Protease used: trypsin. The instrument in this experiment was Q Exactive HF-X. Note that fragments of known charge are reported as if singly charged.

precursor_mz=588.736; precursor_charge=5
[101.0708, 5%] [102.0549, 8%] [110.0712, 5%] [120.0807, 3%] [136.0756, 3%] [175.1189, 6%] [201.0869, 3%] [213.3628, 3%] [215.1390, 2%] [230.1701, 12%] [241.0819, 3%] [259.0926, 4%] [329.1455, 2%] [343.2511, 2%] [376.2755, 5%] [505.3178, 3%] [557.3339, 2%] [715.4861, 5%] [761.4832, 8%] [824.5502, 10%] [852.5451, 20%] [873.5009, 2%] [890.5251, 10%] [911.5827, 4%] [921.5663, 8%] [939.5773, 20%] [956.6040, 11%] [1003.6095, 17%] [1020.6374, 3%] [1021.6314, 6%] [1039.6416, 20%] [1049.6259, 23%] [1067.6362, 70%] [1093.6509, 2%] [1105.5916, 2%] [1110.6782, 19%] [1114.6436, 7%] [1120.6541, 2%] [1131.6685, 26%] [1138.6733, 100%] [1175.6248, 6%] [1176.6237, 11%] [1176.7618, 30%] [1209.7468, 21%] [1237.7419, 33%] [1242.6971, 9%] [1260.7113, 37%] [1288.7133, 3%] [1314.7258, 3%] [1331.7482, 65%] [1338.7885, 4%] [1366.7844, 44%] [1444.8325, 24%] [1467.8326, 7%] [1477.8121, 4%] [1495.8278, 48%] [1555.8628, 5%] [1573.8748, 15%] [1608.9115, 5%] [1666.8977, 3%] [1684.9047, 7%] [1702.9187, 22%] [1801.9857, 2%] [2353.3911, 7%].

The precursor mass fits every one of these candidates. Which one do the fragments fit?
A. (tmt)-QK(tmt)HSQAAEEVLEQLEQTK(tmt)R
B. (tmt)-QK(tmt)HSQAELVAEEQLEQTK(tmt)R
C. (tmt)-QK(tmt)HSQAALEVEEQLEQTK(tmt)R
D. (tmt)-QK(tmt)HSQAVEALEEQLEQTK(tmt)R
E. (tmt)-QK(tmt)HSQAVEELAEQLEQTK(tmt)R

Answer: E, (tmt)-QK(tmt)HSQAVEELAEQLEQTK(tmt)R. Matching the b and y ions to the spectrum gives 12 for A, 12 for B, 12 for C, 16 for D and 20 for E.

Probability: 99%
Fragment annotation:
101.0708  imm. Q
102.0549  imm. E
110.0712  imm. H
175.1189  y1
201.0869  int AE
230.1701  cleaved tag
241.0819  int EE-H2O
259.0926  int EE
329.1455  int AEQ
557.3339  y7-H2O^2
715.4861  b2
761.4832  y4
824.5502  a3
852.5451  b3
873.5009  y5-NH3
890.5251  y5
911.5827  a4
921.5663  b4-H2O
939.5773  b4
1003.6095  y6
1039.6416  a5
1049.6259  b5-H2O
1067.6362  b5
1110.6782  a6
1114.6436  y7-NH3
1120.6541  b6-H2O
1131.6685  y7
1138.6733  b6
1209.7468  a7
1237.7419  b7
1242.6971  y8-H2O
1260.7113  y8
1314.7258  y9-NH3
1331.7482  y9
1338.7885  a8
1366.7844  b8
1444.8325  y10
1467.8326  a9
1477.8121  b9-H2O
1495.8278  b9
1555.8628  y11-H2O
1573.8748  y11
1608.9115  b10
1684.9047  y12-H2O
1702.9187  y12
1801.9857  y13